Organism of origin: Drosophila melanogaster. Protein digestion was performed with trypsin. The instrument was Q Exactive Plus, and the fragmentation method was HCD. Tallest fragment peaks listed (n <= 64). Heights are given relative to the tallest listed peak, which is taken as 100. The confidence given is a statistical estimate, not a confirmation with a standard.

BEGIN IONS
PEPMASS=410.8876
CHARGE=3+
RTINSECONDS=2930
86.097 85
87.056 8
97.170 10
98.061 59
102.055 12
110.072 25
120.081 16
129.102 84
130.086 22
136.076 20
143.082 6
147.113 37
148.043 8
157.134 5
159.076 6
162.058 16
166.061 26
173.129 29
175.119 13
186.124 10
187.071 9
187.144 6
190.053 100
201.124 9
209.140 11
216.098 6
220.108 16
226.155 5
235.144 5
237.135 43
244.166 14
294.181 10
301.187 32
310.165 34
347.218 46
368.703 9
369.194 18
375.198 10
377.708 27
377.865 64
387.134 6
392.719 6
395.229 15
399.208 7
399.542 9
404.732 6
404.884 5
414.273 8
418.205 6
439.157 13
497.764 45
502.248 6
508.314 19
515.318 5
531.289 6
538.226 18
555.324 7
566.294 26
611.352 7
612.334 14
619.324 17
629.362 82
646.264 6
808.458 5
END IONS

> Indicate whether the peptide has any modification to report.
None to report.

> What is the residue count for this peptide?
Its length is 11 residues.

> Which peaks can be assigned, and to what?
86.097 Imm-L/I; 102.055 Imm-E; 110.072 Imm-H; 120.081 Imm-F; 129.102 y1-H2O; 130.086 y1-NH3; 147.113 y1; 209.140 a2; 237.135 b2; 294.181 y2; 347.218 y6++; 377.865 y10+++; 395.229 y3; 404.732 y7++; 404.884 prec-H2O+++; 439.157 internal-HGED; 497.764 y9++; 508.314 y4; 538.226 b5; 566.294 y10++; 808.458 y7

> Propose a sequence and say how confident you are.
VHGEDGKLTFK (0.99)